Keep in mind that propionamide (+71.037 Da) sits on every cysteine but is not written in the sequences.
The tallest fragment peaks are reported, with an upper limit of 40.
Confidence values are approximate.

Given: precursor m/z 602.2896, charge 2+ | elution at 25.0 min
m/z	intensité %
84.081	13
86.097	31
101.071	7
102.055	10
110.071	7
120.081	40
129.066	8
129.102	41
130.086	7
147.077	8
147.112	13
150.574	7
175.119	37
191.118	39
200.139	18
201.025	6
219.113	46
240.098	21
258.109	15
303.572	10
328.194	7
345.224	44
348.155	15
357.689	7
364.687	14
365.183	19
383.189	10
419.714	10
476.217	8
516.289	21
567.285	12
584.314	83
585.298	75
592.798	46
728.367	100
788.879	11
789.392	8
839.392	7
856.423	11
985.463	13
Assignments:
86.097	Imm-L/I
101.071	Imm-Q
102.055	Imm-E
120.081	Imm-F
175.119	y1
191.118	a2
219.113	b2
240.098	int. EQ-H2O
258.109	int. EQ
348.155	b3
364.687	y6^2+
419.714	y7-H2O^2+
476.217	b4
516.289	y4
728.367	y6
839.392	y7-NH3
856.423	y7
985.463	y8
Possible identities:
1) FAEQPDNINR - 0.99
Mods: none
Theoretical neutral mass: 1202.5680 Da
Share of listed intensity explained: 49%
Bond coverage: 5 of 9
Protein's organism: Bos taurus
Measured neutral mass: 1202.565 Da
Specificity: one end was not made by the enzyme
Order not shown by the fragments: F1-A2, P5-D6, N7-N9

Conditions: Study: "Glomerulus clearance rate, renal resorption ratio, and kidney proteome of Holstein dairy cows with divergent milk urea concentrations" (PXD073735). Material from Bos taurus was analysed. Conditions of this sample: strain: German Holstein; material: kidney cortex and medulla; medium: total mixed ration, 15% crude protein. The enzyme used for digestion was trypsin. What were the spectra measured on? Q Exactive HF.